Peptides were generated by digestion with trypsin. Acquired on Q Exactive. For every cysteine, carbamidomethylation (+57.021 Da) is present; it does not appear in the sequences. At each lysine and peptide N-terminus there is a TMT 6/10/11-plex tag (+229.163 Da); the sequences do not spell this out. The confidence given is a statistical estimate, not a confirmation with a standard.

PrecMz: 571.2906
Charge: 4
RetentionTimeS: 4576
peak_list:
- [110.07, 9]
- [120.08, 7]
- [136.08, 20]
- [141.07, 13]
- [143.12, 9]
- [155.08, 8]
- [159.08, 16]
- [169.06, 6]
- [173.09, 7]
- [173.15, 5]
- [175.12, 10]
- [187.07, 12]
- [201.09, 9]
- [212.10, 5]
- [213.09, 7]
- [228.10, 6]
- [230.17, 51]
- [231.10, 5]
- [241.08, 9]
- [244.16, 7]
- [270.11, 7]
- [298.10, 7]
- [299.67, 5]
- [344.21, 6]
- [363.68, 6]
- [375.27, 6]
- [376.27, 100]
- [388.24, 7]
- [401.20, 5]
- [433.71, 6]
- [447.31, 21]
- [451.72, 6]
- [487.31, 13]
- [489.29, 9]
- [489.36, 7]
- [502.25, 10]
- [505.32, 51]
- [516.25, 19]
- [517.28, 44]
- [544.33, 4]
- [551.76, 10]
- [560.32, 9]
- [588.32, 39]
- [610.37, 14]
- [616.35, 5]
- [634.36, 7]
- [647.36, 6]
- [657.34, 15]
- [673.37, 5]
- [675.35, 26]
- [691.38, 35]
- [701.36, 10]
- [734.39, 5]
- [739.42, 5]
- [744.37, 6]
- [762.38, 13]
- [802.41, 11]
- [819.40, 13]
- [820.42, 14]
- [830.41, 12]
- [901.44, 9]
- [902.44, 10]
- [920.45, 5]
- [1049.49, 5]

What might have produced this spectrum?
  GTEASSGTEAATGLEGEEK | 99%

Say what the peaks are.
141.07 int. AS-H2O, 155.08 int. AT-H2O, 159.08 int. AS, 169.06 int. EG-H2O, 173.09 int. AT, 187.07 int. EG, 201.09 int. EA, 213.09 int. TE-H2O, 230.17 tag ion, 231.10 int. TE, 244.16 y2-H2O^2+, 376.27 y1, 388.24 b2, 401.20 int. TGLE, 487.31 y2-H2O, 489.29 a3, 505.32 y2, 517.28 b3, 560.32 a4, 588.32 b4, 616.35 y3-H2O, 634.36 y3, 647.36 a5, 657.34 b5-H2O, 673.37 y4-H2O, 675.35 b5, 691.38 y4, 734.39 a6, 744.37 b6-H2O, 762.38 b6, 802.41 y5-H2O, 819.40 b7, 820.42 y5, 902.44 b8-H2O, 920.45 b8, 1049.49 b9

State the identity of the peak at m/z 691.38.
m/z 691.38 is identified as y4, representing the last 4 residues (GEEK), charge 1+.

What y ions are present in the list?
y1, y2, y3, y4 and y5.

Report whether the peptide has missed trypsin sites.
Count: 0.